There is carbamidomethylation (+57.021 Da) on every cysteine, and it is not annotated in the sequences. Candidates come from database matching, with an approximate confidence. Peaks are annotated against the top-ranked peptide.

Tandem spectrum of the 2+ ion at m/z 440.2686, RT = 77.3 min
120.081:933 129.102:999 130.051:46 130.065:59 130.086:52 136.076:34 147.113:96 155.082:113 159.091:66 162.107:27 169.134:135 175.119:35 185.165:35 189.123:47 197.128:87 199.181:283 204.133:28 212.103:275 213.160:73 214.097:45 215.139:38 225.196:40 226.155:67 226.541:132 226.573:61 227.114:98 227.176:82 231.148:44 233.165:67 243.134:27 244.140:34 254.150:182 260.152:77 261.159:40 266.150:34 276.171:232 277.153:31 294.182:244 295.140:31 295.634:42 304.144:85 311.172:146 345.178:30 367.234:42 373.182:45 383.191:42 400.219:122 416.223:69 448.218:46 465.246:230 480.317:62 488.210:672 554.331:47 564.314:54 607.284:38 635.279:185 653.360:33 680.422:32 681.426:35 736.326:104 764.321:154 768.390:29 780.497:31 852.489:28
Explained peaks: y2 189.123, y4 400.219, y7 653.360, b2 227.176, b5 480.317, y4-NH3 383.191, a2 199.181
Proposed sequence: LLPGVPNVA, probability 35%
Measured neutral mass: 878.523 Da

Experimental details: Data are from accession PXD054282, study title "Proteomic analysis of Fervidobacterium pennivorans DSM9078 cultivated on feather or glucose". The analysed material came from Fervidobacterium pennivorans DSM 9078. Recorded for this sample: strain: DSM 9078; genome: CP003260. Enzyme used for proteolysis: trypsin. Tandem mass spectra were obtained on Orbitrap Exploris 480.